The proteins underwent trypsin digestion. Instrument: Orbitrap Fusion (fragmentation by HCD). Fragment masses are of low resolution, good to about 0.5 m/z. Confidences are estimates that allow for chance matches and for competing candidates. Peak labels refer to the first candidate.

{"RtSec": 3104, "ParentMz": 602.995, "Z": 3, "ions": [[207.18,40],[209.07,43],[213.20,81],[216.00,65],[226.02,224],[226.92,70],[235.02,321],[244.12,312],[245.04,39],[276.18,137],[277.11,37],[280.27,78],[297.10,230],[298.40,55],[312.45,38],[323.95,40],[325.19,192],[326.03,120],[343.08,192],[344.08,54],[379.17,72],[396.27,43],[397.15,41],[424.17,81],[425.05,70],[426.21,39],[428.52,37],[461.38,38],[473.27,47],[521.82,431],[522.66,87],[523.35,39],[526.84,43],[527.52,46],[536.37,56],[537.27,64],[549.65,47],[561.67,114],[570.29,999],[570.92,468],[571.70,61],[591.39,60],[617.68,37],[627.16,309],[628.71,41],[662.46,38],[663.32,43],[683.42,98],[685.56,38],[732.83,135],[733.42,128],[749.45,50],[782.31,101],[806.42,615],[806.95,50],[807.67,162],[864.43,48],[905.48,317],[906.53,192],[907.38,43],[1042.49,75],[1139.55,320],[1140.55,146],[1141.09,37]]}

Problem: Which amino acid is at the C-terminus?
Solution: R, that is, arginine.

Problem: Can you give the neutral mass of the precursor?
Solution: 1805.963 Da. Working: subtract the proton mass 1.00728 from the m/z, then multiply by 3.

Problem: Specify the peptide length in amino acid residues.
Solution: Residue count: 17.

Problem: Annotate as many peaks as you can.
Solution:
mz,ion
276.18,y2
662.46,y6
749.45,y7
806.42,y8
905.48,y9
1042.49,y10
521.82,y10++
1139.55,y11
570.29,y11++
627.16,y12++
683.42,y13++
732.83,y14++
782.31,y15++
244.12,b2
343.08,b3
226.02,b2-H2O
325.19,b3-H2O
424.17,b4-H2O
537.27,b5-H2O
906.53,y9 13C
1140.55,y11 13C

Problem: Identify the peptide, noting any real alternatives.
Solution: ENVVLLPHVGSGTVETR
Certainty: 99%
Lower-ranked matches: none found

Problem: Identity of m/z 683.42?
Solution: m/z 683.42: y13++, the last 13 residues (LLPHVGSGTVETR), charge 2+.